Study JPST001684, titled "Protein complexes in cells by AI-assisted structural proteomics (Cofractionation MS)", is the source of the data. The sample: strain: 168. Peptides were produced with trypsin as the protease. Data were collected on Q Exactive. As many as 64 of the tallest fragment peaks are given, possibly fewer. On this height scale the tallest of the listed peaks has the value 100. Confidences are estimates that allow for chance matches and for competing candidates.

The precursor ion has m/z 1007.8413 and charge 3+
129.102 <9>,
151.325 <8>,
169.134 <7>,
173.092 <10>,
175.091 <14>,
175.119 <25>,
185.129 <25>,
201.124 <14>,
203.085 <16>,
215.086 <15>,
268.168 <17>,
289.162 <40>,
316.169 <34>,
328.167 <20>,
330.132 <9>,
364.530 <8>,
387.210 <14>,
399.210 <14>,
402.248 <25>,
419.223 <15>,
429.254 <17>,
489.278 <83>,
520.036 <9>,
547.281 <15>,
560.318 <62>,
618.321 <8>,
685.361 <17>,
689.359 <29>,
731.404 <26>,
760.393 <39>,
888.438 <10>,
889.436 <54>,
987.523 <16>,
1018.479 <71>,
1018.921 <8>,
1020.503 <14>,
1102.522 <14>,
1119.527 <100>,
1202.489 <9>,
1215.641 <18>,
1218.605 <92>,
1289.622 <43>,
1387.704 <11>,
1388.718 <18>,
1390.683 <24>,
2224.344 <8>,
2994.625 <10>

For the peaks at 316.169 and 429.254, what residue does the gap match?
The difference is 113.085, which corresponds to leucine or isoleucine (L/I), residue mass 113.084.

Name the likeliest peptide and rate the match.
AMILAEKETDITALMTAVTEEAEASLNR - 99%

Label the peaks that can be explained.
- y1+, 175.119
- y2+, 289.162
- y3+, 402.248
- y4+, 489.278
- y5+, 560.318
- y6+, 689.359
- y7+, 760.393
- y8+, 889.436
- y9+, 1018.479
- y10+, 1119.527
- y11+, 1218.605
- y12+, 1289.622
- y13+, 1390.683
- b2+, 203.085
- b3+, 316.169
- b4+, 429.254
- b9+, 987.523
- b11+, 1215.641
- b13+, 1387.704
- y10-NH3+, 1102.522
- b13-H2O++, 685.361
- a2+, 175.091
- TA internal, 173.092
- LA internal, 185.129
- VT internal, 201.124
- EEA internal, 330.132
- b13+ isotope, 1388.718

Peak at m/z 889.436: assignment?
The annotation at m/z 889.436 is y8+, which stands for the last 8 residues (EAEASLNR), charge 1+.